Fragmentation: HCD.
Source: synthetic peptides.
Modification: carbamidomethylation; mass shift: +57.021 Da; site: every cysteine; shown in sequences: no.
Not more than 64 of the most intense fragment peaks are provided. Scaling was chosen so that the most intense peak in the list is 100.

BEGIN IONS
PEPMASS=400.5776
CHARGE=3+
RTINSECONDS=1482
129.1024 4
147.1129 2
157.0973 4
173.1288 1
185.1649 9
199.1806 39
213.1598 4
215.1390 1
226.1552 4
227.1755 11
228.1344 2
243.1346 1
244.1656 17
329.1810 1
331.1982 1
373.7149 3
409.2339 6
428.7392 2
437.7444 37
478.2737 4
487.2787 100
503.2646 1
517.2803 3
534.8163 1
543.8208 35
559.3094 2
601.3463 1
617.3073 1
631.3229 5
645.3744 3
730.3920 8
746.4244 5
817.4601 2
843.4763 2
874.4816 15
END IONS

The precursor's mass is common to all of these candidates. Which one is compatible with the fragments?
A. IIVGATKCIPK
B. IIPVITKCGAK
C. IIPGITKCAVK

Option A, IIVGATKCIPK. b and y ions matched: 14 for A, 4 for B and 4 for C.

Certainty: high
Identified fragments: y1 147.1129, y2 244.1656, y4 517.2803, y5 645.3744, y6 746.4244, y6^2 373.7149, y7 817.4601, y7^2 409.2339, y8 874.4816, y8^2 437.7444, y9^2 487.2787, y10^2 543.8208, b2 227.1755, b8 843.4763, y1-H2O 129.1024, y2-H2O 226.1552, y8-H2O^2 428.7392, y9-H2O^2 478.2737, y10-H2O^2 534.8163, a2 199.1806, internal-VG 157.0973, internal-IV-CO 185.1649, internal-IV 213.1598, internal-VGA 228.1344, internal-VGAT 329.1810, internal-TKCI 503.2646